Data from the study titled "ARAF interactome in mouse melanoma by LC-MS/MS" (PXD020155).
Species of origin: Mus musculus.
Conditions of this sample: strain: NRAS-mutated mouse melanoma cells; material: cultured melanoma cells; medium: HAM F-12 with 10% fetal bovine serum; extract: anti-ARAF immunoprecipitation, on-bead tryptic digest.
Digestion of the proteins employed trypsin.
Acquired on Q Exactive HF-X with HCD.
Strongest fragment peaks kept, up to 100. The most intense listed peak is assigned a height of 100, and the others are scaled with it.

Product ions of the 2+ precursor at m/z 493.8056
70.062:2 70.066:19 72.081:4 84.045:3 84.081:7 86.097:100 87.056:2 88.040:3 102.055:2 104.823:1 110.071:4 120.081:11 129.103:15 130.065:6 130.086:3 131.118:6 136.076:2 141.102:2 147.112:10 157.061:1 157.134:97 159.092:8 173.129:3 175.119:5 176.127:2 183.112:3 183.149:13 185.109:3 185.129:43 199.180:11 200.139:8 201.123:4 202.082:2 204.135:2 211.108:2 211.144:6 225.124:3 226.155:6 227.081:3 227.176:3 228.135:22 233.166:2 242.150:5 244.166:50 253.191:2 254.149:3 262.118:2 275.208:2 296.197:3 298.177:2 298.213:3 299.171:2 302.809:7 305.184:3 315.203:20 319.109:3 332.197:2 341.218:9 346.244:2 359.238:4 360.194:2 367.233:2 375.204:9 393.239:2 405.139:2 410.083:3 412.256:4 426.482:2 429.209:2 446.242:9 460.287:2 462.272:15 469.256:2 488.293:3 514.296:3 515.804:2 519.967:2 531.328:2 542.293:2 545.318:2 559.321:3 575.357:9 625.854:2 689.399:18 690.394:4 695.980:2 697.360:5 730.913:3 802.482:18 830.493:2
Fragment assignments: [(70.066, "immonium P"), (84.081, "immonium K-NH3"), (86.097, "immonium L/I"), (87.056, "immonium N"), (120.081, "immonium F"), (129.103, "y1-H2O+"), (130.086, "y1-NH3+"), (147.112, "y1+"), (157.134, "a2+"), (185.129, "b2+"), (199.180, "int. LL-CO"), (200.139, "int. LN-CO"), (226.155, "y2-H2O+"), (227.176, "int. LL"), (228.135, "int. LN"), (244.166, "y2+"), (298.177, "y3-NH3+"), (298.213, "b3+"), (315.203, "y3+"), (332.197, "int. IFA"), (341.218, "int. LLN"), (375.204, "int. NIF"), (412.256, "b4+"), (446.242, "int. NIFA"), (462.272, "y4+"), (575.357, "y5+"), (689.399, "y6+"), (802.482, "y7+")]
Peptide call: ALLNIFAPK
Confidence: 0.99
Modified residues: none
Chemical formula: C48H79N11O11
Monoisotopic mass: 985.5961 Da
Share of listed intensity explained: 73%
Bonds covered: 7 of 8
Taxon: Mus musculus
Cleavage: one end was not made by the enzyme
Order not fixed by the main ion series: A1-L2